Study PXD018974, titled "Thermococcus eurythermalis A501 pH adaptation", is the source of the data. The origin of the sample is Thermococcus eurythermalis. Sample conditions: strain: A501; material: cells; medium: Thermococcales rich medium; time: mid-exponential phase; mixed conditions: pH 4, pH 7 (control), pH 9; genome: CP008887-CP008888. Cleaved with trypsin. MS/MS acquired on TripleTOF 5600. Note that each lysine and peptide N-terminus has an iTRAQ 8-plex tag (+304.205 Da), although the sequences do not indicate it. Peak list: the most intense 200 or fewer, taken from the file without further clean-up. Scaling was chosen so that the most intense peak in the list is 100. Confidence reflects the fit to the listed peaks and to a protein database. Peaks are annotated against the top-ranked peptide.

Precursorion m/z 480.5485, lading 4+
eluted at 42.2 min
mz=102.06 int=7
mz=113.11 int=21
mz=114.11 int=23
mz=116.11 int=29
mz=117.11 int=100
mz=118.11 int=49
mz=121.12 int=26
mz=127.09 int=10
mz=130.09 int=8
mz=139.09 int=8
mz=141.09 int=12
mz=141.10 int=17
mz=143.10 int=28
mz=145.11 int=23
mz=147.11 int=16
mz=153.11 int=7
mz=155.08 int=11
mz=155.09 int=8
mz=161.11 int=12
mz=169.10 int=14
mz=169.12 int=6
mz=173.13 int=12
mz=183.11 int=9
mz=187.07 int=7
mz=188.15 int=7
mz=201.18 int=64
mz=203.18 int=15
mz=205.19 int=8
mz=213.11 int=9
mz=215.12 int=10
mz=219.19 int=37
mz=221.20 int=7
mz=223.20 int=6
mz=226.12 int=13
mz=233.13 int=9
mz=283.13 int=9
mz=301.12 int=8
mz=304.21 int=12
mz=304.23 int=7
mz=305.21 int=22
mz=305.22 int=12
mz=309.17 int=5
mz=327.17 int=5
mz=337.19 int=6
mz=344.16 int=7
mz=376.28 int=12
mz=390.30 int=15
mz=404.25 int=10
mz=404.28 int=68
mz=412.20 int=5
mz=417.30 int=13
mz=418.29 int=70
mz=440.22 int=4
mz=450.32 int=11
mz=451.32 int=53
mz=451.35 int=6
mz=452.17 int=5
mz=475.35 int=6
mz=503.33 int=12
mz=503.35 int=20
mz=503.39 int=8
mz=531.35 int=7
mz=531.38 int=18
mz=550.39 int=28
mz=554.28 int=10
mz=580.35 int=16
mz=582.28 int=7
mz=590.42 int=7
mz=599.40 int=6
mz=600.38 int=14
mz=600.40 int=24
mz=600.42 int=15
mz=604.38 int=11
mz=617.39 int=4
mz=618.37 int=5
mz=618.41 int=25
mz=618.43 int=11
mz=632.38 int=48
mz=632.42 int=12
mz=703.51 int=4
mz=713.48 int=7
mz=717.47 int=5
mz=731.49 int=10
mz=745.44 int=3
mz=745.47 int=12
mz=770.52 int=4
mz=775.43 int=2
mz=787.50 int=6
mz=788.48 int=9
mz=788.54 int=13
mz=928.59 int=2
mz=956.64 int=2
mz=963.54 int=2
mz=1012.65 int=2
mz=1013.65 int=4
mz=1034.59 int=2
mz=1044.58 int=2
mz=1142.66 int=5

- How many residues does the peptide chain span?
  The peptide is 13 residues long.

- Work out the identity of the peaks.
  117.11 [tag reporter], 418.29 [b1], 451.32 [y1], 118.11 [tag reporter], 116.11 [tag reporter], 550.39 [y2], 121.12 [tag reporter], 618.41 [b3], 600.40 [b3-H2O], 114.11 [tag reporter], 305.21 [tag ion], 113.11 [tag reporter], 531.38 [b2], 390.30 [a1], 226.12 [int GPA], 788.54 [b5], 731.49 [b4], 301.12 [int GEN], 503.39 [a2], 582.28 [int PAGENL], 102.06 [imm E], 590.42 [a3], 713.48 [b4-H2O], 1142.66 [b9], 770.52 [b5-H2O], 1013.65 [b8], 703.51 [a4], 956.64 [b7], 963.54 [y6], 1034.59 [y7]

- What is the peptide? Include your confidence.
  ILSIGPAGENLVK [99%]

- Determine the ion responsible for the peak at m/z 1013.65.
  The peak at m/z 1013.65 is assigned to b8, which represents the first 8 residues (ILSIGPAG), charge 1+.

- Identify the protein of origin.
  Aldehyde:ferredoxin oxidoreductase (TEU_06620, A0A097QU58), residues 160 to 172.